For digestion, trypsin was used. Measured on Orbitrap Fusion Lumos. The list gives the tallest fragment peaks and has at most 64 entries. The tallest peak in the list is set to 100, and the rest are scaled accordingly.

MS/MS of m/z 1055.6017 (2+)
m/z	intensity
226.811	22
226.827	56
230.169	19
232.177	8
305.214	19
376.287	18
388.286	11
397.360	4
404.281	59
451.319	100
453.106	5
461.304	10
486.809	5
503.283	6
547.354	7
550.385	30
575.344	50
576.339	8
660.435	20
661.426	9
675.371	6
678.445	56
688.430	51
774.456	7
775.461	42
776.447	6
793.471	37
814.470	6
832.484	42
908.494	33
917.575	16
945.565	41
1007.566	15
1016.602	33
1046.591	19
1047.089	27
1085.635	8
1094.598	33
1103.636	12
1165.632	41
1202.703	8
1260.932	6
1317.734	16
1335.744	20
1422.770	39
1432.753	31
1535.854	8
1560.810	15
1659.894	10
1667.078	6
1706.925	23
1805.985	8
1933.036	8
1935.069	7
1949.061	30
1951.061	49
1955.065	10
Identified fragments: [(451.319, "y1 +K[+304.2071]"), (550.385, "y2 +V"), (678.445, "y3 +Q"), (793.471, "y4 +D"), (908.494, "y5 +D"), (1007.566, "y6 +V"), (1094.598, "y7 +S"), (1165.632, "y8 +A"), (1335.744, "y10 +GI"), (1422.770, "y11 +S"), (1535.854, "y12 +I"), (1706.925, "y14 +GN"), (404.281, "b1 +[+304.2071]-V"), (461.304, "b2 +G"), (575.344, "b3 +N"), (688.430, "b4 +I"), (775.461, "b5 +S"), (832.484, "b6 +G"), (945.565, "b7 +I"), (1016.602, "b8 +A"), (1103.636, "b9 +S"), (1202.703, "b10 +V"), (1317.734, "b11 +D"), (1432.753, "b12 +D"), (1560.810, "b13 +Q"), (1659.894, "b14 +V"), (660.435, "y3-H2O"), (776.447, "y4-NH3"), (814.470, "b6-H2O"), (376.287, "a1"), (547.354, "a3"), (917.575, "a7"), (1046.591, "p-H2O²⁺"), (1047.089, "p-NH3²⁺"), (305.214, "cleaved tag")]
Likeliest peptide: [+304.2071]-VGNISGIASVDDQVK[+304.2071]
Confidence: 0.99
Share of listed intensity explained: 77% | Cleavages seen: 14 of 14 | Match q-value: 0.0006 | Measured neutral mass: 2109.189 Da | Peptide ends: one end was not made by the enzyme